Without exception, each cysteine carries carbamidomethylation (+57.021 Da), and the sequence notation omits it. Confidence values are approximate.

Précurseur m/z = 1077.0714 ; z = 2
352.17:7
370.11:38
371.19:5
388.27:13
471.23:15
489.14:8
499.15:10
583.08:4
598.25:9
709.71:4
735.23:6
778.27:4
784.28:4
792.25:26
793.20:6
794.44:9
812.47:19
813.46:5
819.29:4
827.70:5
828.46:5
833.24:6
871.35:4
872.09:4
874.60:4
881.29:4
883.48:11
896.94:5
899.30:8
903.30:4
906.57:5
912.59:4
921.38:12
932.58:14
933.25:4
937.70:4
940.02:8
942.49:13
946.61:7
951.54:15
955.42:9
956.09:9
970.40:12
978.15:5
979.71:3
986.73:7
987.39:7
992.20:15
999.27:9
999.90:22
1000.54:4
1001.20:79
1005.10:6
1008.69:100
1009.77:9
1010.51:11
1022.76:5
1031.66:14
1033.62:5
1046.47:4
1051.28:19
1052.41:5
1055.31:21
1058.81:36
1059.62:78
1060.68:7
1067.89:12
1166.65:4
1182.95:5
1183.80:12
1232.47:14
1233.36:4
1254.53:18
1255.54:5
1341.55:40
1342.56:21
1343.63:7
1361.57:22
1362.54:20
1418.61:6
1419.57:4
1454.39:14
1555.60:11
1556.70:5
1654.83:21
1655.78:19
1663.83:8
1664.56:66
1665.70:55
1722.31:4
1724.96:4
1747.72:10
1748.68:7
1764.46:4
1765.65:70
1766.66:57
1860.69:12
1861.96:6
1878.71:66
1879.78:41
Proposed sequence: HHITPLLSAVYEGHVSCVK[+6.0201] - 0.99
Chemical formula: C90[13C]6H151N27O27S; Calculated mass: 2152.1195 Da; Error: +4.1 ppm; Share of listed intensity explained: 69%; Backbone bonds with an ion: 15 of 18
Annotated peaks: y(4) 499.15; y(5) +V 598.25; y(6) +H 735.23; y(7) +G 792.25; y(8) +E 921.38; y(11) +AVY 1254.53; y(12) +S 1341.55; y(13) +L 1454.39; y(15) +PL 1664.56; y(16) +T 1765.65; y(16)++ 883.48; y(17) +I 1878.71; y(17)++ 940.02; y(18)++ +H 1008.69; b(3) +HHI 388.27; b(4) +T 489.14; b(7) +PLL 812.47; b(8) +S 899.30; b(9) +A 970.40; b(11) +VY 1232.47; b(12) +E 1361.57; b(13) +G 1418.61; b(14) +H 1555.60; b(15) +V 1654.83; b(17)++ +SC 951.54; b(18)++ +V 1001.20; y(8)-H2O 903.30; y(16)-H2O 1747.72; y(17)-NH3 1861.96; b(3)-H2O 370.11; b(4)-H2O 471.23; b(7)-H2O 794.44; b(8)-H2O 881.29; a(9) or b(17)-H2O++ 942.49; precursor-H2O++ 1067.89; b(3)-H2O iso1 371.19; y(7) iso1 793.20; b(7) iso1 813.46; b(11) iso1 1233.36; y(11) iso1 1255.54; y(12) iso1 1342.56; b(12) iso1 1362.54; b(13) iso1 1419.57; b(14) iso1 1556.70; b(15) iso1 1655.78; y(15) iso1 1665.70; y(16) iso1 1766.66; y(17) iso1 1879.78

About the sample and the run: In terms of species, the sample is from Mus musculus. The protease here was trypsin. MS used: LTQ Orbitrap. Fragment m/z values are accurate only to about 0.5.